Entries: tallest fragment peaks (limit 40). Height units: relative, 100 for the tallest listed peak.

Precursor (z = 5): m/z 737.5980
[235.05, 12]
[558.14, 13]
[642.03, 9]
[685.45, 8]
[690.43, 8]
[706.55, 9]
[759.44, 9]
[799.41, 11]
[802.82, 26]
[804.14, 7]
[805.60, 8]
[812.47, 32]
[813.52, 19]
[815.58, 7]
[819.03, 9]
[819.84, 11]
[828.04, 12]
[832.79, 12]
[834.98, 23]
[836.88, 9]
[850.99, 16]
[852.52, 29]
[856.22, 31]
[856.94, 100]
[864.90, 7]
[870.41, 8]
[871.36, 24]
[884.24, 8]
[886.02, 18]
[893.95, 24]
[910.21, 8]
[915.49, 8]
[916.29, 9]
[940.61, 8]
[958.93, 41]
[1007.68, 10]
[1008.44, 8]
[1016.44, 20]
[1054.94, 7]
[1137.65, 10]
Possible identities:
1. DFSETLSRAKFEEINMDLFKKTLKPVEQVLK | 90%
Mods: none
Monoisotopic mass: 3682.9644 Da
Precursor error: -2.9 ppm
Share of listed intensity explained: 30%
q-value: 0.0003
Protein: Endoplasmic reticulum chaperone BiP (bip1, P36604)
Protein positions: 322-352
Species: Schizosaccharomyces pombe
Order not fixed by the main ion series: D1-E12, E13-I14, D17-L23, P25-K31
Marked peaks: a2+ (235.05), b11++ or y11++ (642.03), b12++ (706.55), y7+ (812.47), y7+ 13C (813.52), b15++ (884.24), y15++ (893.95), b23+++ (915.49), y8+ (940.61), y16++ (958.93), y17++ (1016.44), b18-H2O++ (1054.94)

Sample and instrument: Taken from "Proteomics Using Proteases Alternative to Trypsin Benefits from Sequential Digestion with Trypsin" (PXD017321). Sample origin: Schizosaccharomyces pombe OY26. The sample: strain: oy26; material: whole cell lysate; extract: in-gel digest with AspN. Proteolytic enzyme: Asp-N. Instrument = LTQ Orbitrap Elite; fragmentation = CID. Fragment m/z values are accurate only to about 0.5.